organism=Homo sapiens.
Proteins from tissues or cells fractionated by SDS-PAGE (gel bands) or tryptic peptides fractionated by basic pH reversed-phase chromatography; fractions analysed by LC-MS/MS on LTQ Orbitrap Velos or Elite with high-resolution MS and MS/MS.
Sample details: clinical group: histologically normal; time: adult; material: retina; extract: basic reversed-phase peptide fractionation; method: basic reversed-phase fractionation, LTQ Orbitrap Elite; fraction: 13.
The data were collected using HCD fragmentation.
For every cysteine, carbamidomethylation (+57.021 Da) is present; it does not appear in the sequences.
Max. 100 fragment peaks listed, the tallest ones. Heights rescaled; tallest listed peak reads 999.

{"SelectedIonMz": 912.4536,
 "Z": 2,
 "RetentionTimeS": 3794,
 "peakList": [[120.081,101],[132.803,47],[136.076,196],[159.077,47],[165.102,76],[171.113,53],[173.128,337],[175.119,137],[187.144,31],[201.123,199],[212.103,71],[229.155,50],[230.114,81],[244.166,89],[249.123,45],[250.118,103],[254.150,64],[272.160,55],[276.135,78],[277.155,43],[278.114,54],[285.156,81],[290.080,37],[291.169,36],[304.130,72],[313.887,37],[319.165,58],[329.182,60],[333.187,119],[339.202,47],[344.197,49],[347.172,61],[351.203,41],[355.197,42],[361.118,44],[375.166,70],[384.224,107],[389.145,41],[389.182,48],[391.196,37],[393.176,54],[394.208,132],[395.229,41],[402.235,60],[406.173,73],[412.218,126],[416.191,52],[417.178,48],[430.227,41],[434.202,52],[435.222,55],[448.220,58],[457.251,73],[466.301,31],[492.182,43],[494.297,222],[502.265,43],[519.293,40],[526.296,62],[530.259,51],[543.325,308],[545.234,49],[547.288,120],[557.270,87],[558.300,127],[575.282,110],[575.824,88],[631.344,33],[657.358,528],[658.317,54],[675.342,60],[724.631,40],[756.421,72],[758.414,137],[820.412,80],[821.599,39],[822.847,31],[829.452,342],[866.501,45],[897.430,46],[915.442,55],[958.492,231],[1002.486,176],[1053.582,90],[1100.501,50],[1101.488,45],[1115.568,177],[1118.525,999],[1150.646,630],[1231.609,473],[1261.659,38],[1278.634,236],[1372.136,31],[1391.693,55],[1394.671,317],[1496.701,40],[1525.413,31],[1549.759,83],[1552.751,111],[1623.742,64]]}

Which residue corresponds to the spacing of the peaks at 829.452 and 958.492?
A gap of 129.040 fits glutamate (E), residue mass 129.043.

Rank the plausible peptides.
  SLAGTYICEATNPIGTR [high, 99%]

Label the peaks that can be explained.
175.12 y1+; 333.19 y3+; 543.33 y5+; 758.41 y7+; 829.45 y8+; 958.49 y9+; 1118.53 y10+; 1231.61 y11+; 1394.67 y12+; 1552.75 y14+; 201.12 b2+; 272.16 b3+; 329.18 b4+; 430.23 b5+; 526.30 y5-NH3+; 1101.49 y10-NH3+; 254.15 b3-H2O+; 412.22 b5-H2O+; 575.28 b6-H2O+; 173.13 a2+; 244.17 a3+; 402.24 a5+; 159.08 internal GT; 171.11 internal IG; 212.10 internal NP; 230.11 internal AGT; 277.16 internal YI; 290.08 internal CE; 361.12 internal CEA; 393.18 internal AGTY; 435.22 internal GTYI; 136.08 Y immonium

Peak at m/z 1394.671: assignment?
That's y12+ at m/z 1394.671, in other words the last 12 residues (YICEATNPIGTR), charge 1+.

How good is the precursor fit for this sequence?
Against the calculated m/z of 912.4515, the error is +2.4 ppm.

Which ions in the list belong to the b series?
b2, b3, b4 and b5.

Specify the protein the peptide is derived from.
Nectin-1 (NECTIN1, Q15223), residues 309 to 325.